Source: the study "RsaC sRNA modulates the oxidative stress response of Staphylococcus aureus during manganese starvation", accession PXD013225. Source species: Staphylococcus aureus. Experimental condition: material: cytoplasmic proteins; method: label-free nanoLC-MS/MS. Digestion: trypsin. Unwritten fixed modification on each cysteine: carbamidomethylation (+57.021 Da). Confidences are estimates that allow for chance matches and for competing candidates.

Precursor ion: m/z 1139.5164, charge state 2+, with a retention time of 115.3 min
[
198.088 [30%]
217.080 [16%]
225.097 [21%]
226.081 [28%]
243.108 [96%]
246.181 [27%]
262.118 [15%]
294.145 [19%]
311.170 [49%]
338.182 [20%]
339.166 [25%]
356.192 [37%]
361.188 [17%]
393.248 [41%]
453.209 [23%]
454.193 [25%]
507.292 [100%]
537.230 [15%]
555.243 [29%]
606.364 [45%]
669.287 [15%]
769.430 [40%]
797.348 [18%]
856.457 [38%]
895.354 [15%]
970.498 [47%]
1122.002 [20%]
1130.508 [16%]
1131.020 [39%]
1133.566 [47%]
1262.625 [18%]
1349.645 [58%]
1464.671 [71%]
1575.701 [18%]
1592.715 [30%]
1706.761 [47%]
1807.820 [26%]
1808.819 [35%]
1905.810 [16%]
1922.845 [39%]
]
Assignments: 507.29 y4 | 243.11 b2 | 1464.67 y12 | 1349.65 y11 | 1133.57 y9 | 1706.76 y14 | 970.50 y8 | 606.36 y5 | 393.25 y3 | 769.43 y6 | 1131.02 p-17(2+) | 1922.85 y16 | 856.46 y7 | 356.19 b3 | 1808.82 y15 13C | 1592.72 y13 | 555.24 b5-17 | 226.08 b2-17 | 246.18 y2 | 1807.82 y15 | 339.17 b3-17 | 454.19 b4-17 | 453.21 b4-18 | 225.10 b2-18 | 338.18 b3-18 | 1262.63 y10 | 1575.70 y13-17 | 797.35 b7-17 | 361.19 internal VNF | 1130.51 p-18(2+) | 1905.81 y16-17 | 217.08 internal DT | 669.29 b6-17 | 262.12 internal NF
Call: QNIDTNQDSEYNSYVNFVK
P(correct): 0.99
Other contenders: nothing close
PTMs: none | Chemical formula: C98H144N26O37 | Error: -0.1 ppm | Explained intensity: 89% | Bond coverage: 16 of 18 | Measured neutral mass: 2277.018 Da